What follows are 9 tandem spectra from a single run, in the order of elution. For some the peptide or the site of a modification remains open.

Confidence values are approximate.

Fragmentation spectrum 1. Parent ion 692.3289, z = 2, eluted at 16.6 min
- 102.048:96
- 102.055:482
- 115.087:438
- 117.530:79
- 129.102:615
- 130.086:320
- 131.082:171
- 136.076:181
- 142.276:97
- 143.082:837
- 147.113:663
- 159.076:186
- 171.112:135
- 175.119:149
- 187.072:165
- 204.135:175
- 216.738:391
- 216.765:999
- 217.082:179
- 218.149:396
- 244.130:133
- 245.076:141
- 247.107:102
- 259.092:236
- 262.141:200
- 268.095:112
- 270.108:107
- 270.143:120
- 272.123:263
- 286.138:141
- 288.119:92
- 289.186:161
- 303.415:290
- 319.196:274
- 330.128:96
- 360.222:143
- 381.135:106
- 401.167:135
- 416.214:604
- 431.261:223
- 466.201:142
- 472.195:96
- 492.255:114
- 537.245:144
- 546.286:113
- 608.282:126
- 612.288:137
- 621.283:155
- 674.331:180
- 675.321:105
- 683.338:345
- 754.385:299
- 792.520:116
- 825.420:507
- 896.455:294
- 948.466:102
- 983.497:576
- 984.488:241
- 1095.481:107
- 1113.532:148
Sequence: no reliable match
Neutral mass: 1382.643 Da

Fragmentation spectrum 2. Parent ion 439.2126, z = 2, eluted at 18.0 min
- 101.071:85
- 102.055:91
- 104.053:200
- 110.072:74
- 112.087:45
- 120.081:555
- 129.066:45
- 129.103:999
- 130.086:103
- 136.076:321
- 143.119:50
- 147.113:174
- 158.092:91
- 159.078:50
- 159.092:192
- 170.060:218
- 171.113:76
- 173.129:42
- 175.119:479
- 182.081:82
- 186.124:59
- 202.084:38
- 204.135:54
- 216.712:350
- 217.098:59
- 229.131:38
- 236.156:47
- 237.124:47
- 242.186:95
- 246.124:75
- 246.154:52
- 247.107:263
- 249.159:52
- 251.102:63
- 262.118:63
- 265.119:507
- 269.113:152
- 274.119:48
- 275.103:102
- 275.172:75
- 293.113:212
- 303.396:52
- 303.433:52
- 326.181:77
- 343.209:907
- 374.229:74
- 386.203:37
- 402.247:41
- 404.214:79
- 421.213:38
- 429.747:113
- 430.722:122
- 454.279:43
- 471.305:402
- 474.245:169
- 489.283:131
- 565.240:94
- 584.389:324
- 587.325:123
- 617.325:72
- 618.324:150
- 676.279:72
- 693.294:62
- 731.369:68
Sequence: unknown
Neutral mass: 876.411 Da

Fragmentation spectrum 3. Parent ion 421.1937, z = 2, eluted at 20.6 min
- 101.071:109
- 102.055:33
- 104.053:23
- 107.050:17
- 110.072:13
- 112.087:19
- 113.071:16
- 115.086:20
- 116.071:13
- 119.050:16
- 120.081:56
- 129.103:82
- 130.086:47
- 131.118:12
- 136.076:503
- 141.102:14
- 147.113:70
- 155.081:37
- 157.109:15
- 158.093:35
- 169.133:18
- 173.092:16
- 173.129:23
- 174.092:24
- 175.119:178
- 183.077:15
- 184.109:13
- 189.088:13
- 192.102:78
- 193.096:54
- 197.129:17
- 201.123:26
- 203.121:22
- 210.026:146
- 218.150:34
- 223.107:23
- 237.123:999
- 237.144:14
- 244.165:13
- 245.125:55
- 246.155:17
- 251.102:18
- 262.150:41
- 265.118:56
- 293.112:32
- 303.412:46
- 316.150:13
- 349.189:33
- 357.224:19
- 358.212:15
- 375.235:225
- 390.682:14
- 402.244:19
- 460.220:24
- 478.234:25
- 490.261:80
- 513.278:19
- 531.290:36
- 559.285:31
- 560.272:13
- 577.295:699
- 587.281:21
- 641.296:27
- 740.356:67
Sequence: unidentified
Neutral mass: 840.373 Da

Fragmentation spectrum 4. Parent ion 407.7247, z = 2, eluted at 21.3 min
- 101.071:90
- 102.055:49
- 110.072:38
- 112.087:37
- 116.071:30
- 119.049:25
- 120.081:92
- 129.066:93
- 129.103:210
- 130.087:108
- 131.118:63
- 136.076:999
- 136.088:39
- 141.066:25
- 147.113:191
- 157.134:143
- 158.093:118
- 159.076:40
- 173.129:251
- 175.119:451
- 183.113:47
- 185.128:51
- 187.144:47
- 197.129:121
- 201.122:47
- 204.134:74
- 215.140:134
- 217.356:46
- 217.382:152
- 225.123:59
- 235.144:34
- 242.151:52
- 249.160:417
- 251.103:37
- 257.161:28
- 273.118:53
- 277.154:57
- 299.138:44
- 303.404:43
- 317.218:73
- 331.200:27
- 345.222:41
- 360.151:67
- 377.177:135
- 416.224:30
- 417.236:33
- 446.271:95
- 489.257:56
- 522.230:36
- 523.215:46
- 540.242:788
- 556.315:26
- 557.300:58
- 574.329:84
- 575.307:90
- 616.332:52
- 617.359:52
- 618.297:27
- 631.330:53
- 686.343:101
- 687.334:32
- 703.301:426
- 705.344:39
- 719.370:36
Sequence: no confident match
Neutral mass: 813.435 Da

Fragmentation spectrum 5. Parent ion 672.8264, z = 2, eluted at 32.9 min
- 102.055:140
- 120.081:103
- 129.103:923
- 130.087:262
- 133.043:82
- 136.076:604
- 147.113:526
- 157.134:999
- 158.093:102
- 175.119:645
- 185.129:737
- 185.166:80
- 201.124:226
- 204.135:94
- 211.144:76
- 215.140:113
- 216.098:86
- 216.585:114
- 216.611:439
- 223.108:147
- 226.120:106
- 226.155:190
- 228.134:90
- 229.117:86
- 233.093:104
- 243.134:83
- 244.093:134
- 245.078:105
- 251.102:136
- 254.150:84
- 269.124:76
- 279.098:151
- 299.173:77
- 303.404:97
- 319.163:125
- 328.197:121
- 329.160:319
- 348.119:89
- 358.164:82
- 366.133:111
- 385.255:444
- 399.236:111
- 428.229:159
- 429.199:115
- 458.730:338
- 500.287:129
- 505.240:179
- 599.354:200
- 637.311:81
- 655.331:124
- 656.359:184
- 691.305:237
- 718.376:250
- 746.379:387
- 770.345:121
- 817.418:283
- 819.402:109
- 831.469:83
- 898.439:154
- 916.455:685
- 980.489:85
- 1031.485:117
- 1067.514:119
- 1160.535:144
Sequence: no reliable match
Neutral mass: 1343.638 Da

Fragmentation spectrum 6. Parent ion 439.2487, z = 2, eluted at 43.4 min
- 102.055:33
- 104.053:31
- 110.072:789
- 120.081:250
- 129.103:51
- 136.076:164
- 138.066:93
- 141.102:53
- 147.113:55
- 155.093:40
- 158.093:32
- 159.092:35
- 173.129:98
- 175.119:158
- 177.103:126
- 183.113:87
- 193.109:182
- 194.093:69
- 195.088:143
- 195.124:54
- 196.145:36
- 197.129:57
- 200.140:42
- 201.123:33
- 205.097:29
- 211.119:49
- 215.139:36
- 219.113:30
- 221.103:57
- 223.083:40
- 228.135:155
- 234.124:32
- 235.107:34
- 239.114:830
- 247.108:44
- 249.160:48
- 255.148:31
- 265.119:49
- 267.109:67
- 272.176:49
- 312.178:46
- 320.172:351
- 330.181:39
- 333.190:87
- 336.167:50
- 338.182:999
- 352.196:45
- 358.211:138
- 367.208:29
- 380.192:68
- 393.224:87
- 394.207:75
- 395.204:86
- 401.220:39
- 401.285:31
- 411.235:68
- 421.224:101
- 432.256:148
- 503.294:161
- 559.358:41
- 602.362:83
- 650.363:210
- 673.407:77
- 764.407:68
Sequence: LNFAVASR - fairly confident
Mods: none
Chemical formula: C39H64N12O11
Neutral mass: 876.483 Da
Explained peaks: 120.081 -> imm. F; 158.093 -> y_1-NH3; 175.119 -> y_1; 200.140 -> a_2; 228.135 -> b_2; 333.190 -> y_3; 432.256 -> y_4; 503.294 -> y_5; 650.363 -> y_6; 764.407 -> y_7

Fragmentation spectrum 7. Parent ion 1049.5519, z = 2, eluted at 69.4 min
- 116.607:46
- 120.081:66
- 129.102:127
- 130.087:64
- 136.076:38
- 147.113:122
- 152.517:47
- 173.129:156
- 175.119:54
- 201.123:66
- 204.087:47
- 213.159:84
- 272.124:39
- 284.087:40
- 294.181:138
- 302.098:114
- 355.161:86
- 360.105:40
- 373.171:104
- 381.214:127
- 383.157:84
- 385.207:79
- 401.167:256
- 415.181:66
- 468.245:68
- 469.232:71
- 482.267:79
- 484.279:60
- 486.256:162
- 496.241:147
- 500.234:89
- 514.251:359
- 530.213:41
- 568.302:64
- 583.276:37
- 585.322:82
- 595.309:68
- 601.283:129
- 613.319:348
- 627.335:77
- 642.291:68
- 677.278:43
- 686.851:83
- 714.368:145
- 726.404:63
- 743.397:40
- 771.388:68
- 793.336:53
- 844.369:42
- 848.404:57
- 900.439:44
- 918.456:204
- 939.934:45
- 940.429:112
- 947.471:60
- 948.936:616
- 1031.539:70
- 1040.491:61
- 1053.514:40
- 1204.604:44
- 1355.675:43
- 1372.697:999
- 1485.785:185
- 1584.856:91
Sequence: no reliable match
Neutral mass: 2097.089 Da

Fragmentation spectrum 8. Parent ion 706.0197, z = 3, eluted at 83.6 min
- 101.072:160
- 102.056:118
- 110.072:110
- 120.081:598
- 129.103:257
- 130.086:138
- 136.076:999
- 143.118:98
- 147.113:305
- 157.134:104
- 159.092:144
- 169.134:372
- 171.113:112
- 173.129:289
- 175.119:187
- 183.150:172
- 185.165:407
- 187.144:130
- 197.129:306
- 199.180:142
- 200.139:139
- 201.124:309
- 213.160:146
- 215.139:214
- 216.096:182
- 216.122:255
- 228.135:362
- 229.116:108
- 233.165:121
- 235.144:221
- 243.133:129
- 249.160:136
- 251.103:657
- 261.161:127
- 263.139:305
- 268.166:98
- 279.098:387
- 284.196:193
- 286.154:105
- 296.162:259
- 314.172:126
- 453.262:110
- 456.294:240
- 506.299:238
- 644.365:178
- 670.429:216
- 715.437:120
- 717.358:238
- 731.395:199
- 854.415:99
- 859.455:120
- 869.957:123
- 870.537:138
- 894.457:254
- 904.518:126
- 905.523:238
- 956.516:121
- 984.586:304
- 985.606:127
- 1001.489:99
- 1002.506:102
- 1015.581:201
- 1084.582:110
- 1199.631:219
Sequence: DYVPVEGELLFHPGETWK - fairly confident
Mods: none
Chemical formula: C100H142N22O29
Neutral mass: 2115.037 Da
Explained peaks: 102.056 -> imm. E; 110.072 -> imm. H; 120.081 -> imm. F; 129.103 -> y_1-H2O; 130.086 -> y_1-NH3; 136.076 -> imm. Y; 147.113 -> y_1; 159.092 -> imm. W; 251.103 -> a_2; 279.098 -> b_2; 717.358 -> y_6; 854.415 -> y_7; 1001.489 -> y_8

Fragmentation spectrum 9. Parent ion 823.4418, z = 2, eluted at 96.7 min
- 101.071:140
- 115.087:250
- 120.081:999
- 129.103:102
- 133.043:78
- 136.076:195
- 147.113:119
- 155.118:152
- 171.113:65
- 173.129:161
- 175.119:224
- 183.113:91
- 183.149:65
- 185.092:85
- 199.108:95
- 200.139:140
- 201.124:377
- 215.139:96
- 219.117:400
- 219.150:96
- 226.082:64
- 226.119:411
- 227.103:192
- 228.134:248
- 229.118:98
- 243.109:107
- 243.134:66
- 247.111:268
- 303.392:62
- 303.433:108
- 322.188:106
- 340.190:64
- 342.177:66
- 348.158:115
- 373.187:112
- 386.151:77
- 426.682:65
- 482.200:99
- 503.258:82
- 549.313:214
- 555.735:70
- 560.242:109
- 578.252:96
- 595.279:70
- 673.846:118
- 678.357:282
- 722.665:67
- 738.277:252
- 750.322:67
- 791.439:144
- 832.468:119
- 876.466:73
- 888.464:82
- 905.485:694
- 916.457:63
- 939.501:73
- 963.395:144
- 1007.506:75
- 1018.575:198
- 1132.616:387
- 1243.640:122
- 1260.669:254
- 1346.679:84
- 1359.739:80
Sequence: no reliable match
Neutral mass: 1644.869 Da
Several fragments fit a peptide of similar m/z: M[+15.9949]VTTEC[+57.0215]PQFVQNINIENLFR, 3+, precursor 823.74. Ions: 175.119 -> y_1; 247.111 -> b_2; 322.188 -> y_2; 348.158 -> b_3; 549.313 -> y_4; 578.252 -> b_5; 678.357 -> y_5; 738.277 -> b_6; 791.439 -> y_6; 905.485 -> y_7; 963.395 -> b_8; 1132.616 -> y_9; 1260.669 -> y_10; 1359.739 -> y_11

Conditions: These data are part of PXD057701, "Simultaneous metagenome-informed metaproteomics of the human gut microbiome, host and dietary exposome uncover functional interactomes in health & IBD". Species listed for the study: Homo sapiens and Mus musculus. The enzyme used for digestion was trypsin. Fragmented by HCD.